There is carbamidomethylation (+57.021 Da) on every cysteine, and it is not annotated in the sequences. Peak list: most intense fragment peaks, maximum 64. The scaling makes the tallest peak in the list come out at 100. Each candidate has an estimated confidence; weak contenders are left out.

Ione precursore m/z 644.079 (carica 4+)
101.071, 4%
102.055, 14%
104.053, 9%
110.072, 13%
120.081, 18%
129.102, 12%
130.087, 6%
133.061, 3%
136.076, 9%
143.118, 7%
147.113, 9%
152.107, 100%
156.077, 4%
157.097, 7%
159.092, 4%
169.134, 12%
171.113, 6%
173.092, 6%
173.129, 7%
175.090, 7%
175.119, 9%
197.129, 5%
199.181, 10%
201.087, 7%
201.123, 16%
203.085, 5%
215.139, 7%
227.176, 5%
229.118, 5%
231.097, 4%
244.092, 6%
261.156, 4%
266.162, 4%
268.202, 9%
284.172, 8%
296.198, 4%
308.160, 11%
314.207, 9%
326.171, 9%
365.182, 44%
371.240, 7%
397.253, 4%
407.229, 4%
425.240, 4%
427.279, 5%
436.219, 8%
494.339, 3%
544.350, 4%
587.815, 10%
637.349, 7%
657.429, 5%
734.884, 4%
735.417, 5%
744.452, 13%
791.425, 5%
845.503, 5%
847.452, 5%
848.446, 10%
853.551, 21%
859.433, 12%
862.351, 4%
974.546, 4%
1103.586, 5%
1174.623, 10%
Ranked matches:
1. MASTEGGVEIEK[+68.0262]VAEETPHLIHK | probable
Modified residues: crotonylation on K12
Elemental formula: C112H181N29O38S
Matched intensity: 28%
Backbone bonds with an ion: 11 of 22
Source protein: Succinate--CoA ligase [ADP-forming] subunit beta (sucC, P0A838)
Labelled peaks: 102.055 imm. E | 104.053 imm. M | 110.072 imm. H | 129.102 y1-H2O | 130.087 y1-NH3 | 147.113 y1 | 175.090 a2 | 203.085 b2 | 244.092 EGG internal | 266.162 y2-H2O | 284.172 y2 | 397.253 y3 | 425.240 y11 3+ | 587.815 y10 2+ | 637.349 y11 2+ | 735.417 y12 2+ | 744.452 y6 | 791.425 y13-NH3 2+ | 845.503 y7 | 974.546 y8 | 1103.586 y9 | 1174.623 y10

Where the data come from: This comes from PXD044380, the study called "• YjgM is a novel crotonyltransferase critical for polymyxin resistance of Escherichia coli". The sample was taken from Escherichia coli. Sample conditions: material: whole-cell protein; genotype: wild type; extract: crotonyl-lysine peptide enrichment. The protease here was trypsin. Instrument and fragmentation method: Q Exactive, HCD.